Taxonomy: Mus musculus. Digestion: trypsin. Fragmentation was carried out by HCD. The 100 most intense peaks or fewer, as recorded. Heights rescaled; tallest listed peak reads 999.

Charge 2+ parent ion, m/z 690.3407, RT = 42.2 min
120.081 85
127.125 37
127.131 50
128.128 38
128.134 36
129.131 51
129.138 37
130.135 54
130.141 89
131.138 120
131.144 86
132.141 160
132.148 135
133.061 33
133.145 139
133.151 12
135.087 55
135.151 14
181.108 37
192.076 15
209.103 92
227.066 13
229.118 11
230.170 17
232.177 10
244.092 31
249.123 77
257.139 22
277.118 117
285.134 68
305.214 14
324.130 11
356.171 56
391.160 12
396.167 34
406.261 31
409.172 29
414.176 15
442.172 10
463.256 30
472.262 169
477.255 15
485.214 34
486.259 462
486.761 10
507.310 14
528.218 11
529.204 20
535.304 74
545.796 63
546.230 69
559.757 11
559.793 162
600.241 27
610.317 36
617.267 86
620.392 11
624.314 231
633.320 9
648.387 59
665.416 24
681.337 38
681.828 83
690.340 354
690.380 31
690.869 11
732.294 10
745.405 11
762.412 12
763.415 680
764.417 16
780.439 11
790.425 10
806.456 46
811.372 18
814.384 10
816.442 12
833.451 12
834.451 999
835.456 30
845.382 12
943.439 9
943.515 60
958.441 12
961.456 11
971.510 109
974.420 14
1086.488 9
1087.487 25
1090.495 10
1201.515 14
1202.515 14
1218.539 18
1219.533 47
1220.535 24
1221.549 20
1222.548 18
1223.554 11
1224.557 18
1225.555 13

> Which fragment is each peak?
120.081 [F immonium]; 127.125 [tag reporter]; 127.131 [tag reporter]; 128.128 [tag reporter]; 128.134 [tag reporter]; 129.131 [tag reporter]; 129.138 [tag reporter]; 130.135 [tag reporter]; 130.141 [tag reporter]; 131.138 [tag reporter]; 131.144 [tag reporter]; 132.141 [tag reporter]; 132.148 [tag reporter]; 133.145 [tag reporter]; 133.151 [tag reporter]; 135.151 [tag reporter]; 181.108 [int. AH-CO]; 209.103 [int. AH]; 229.118 [int. LD]; 244.092 [y2-H2O]; 249.123 [int. FE-CO]; 257.139 [int. HF-CO]; 277.118 [int. FE]; 285.134 [int. HF]; 305.214 [intact tag]; 324.130 [int. DAH]; 356.171 [int. AHF]; 391.160 [y3-H2O]; 396.167 [int. HFE-H2O]; 406.261 [b1]; 409.172 [y3]; 414.176 [int. HFE]; 477.255 [b6-H2O 2+]; 485.214 [int. AHFE]; 486.259 [b6 2+]; 486.761 [b6 2+ M+1]; 507.310 [a2]; 528.218 [y4-H2O]; 529.204 [y4-NH3]; 535.304 [b2]; 546.230 [y4]; 559.793 [b7 2+]; 600.241 [y5-NH3]; 617.267 [y5]; 620.392 [a3]; 624.314 [b8 2+]; 648.387 [b3]; 681.337 [precursor-H2O 2+]; 681.828 [precursor-NH3 2+]; 690.340 [precursor 2+]; 732.294 [y6]; 745.405 [b4-H2O]; 763.415 [b4]; 764.417 [b4 M+1]; 806.456 [a5]; 816.442 [b5-H2O]; 834.451 [b5]; 835.456 [b5 M+1]; 845.382 [y7]; 943.515 [a6]; 971.510 [b6]; 974.420 [y8]

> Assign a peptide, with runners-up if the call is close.
  [+304.2071]-TELDAHFEN [very high, 99%]